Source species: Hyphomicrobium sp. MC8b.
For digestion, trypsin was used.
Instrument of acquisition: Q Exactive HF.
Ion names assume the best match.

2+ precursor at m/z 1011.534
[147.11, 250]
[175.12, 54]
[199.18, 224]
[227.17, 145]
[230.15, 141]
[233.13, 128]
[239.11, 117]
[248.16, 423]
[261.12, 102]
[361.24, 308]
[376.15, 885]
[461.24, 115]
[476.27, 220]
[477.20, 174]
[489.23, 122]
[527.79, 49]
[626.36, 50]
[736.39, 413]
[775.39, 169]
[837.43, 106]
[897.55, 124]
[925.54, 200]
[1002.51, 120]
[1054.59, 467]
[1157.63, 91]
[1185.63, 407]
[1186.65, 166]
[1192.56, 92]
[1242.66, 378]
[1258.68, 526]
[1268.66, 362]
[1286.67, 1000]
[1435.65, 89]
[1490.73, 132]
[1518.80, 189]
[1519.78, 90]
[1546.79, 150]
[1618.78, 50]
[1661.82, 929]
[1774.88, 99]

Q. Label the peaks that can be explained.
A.
147.11	y1
199.18	a2
227.17	b2
230.15	y2-H2O
233.13	internal-PY-CO
248.16	y2
261.12	internal-PY
361.24	y3
376.15	internal-PYD
476.27	y4
477.20	internal-TPYD
489.23	internal-PYDL
626.36	b6
736.39	y6
837.43	y7
897.55	a9
925.54	b9
1054.59	b10
1157.63	a11
1185.63	b11
1258.68	a12
1268.66	b12-H2O
1286.67	b12
1518.80	a14
1546.79	b14
1661.82	b15

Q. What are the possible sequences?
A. ILAGDRVTVEMTPYDLTK - confident, 99%

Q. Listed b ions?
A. b2, b6, b9, b10, b11, b12, b14 and b15.

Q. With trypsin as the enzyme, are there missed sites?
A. The enzyme failed to cut after R6, giving a count of 1.

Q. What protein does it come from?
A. Translation initiation factor IF-1 (infA, A0A1I7NPZ7, Hyphomicrobium facile), residues 47 to 64 (shared; other genes: 1).